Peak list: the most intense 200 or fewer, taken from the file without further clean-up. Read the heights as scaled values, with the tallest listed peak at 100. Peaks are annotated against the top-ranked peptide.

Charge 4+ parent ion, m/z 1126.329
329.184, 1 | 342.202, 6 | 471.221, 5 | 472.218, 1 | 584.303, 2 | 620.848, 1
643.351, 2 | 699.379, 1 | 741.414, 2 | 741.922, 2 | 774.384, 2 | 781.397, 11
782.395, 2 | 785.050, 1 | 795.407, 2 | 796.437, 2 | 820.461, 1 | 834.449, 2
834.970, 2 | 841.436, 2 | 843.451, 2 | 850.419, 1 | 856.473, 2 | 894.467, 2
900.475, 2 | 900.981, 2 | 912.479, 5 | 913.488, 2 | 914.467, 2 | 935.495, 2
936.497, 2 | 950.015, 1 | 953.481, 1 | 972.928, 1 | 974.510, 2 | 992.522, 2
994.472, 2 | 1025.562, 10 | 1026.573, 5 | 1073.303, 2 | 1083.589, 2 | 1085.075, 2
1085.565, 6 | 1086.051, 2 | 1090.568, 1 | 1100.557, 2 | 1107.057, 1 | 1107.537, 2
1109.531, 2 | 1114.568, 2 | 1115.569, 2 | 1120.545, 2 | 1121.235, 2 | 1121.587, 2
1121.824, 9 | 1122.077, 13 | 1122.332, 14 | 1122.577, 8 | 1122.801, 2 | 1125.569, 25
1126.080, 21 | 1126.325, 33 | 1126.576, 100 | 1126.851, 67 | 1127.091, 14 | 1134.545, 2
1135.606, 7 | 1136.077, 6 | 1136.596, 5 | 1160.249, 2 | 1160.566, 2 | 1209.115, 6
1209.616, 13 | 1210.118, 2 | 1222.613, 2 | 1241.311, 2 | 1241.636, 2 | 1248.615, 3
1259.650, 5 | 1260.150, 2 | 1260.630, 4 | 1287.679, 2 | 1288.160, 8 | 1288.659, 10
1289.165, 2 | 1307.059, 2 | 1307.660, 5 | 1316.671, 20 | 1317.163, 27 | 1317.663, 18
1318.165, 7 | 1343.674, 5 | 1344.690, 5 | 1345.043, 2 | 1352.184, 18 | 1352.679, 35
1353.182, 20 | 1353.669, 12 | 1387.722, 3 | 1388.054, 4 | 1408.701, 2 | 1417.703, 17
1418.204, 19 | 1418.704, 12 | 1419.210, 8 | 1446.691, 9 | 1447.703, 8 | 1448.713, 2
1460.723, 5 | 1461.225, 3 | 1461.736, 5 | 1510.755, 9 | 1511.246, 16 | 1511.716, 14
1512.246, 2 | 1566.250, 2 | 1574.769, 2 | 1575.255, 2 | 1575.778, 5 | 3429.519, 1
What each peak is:
781.40: y7
894.47: y8
1135.61: y10
1085.08: y19^2
1209.12: y21^2
1259.65: y22^2
1288.16: y23^2
1316.67: y24^2
1417.70: y26^2
1510.76: y27^2
1574.77: y28^2
471.22: b4
584.30: b5
841.44: b7
912.48: b8
1025.56: b9
620.85: b11^2
741.41: b13^2
834.45: b14^2
935.50: b16^2
992.52: b18^2
1352.18: b25^2
1307.66: y24-H2O^2
1408.70: y26-H2O^2
1566.25: y28-NH3^2
1343.67: b25-NH3^2
1121.59: parent-H2O^4
1121.82: parent-NH3^4
1126.08: parent^4
329.18: KEA internal
782.40: y7 isotope
913.49: b8 isotope
1026.57: b9 isotope
1122.08: parent-NH3^4 isotope
1122.33: parent-NH3^4 2nd isotope
1122.58: parent-NH3^4 3rd isotope
1126.33: parent^4 isotope
1126.58: parent^4 2nd isotope
1209.62: y21^2 isotope
1210.12: y21^2 2nd isotope
1260.15: y22^2 isotope
1288.66: y23^2 isotope
1289.17: y23^2 2nd isotope
1317.16: y24^2 isotope
1317.66: y24^2 2nd isotope
1318.17: y24^2 3rd isotope
1352.68: b25^2 isotope
1353.18: b25^2 2nd isotope
1418.20: y26^2 isotope
1418.70: y26^2 2nd isotope
1419.21: y26^2 3rd isotope
1511.25: y27^2 isotope
Putative IDs:
* NVQELKEAIKSLQWMAGGTFTGEALQYTRDQLLPPSPNNR as its M+1 isotope [fairly confident]
PTMs: none
Chemical formula: C198H314N56O62S
Monoisotopic mass: 4500.2860 Da
Matched intensity: 65%
Protein: Collagen alpha-1(VI) chain (COL6A1, P12109)
Position in protein: 683-722
Residues whose order the peaks leave open: N1-E4, K6-E7, K10-S11, M15-A16, F20-T21, G22-L25, Q26-D30, Q31-L32, P34-R40

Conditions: Origin (species): Homo sapiens. Experimental condition: material: lung tissue; clinical group: lung adenocarcinoma tumor; method: nanoLC-MS/MS, Q Exactive Plus, data-dependent, label-free. Proteolytic enzyme: trypsin. The peptide ions were fragmented by HCD.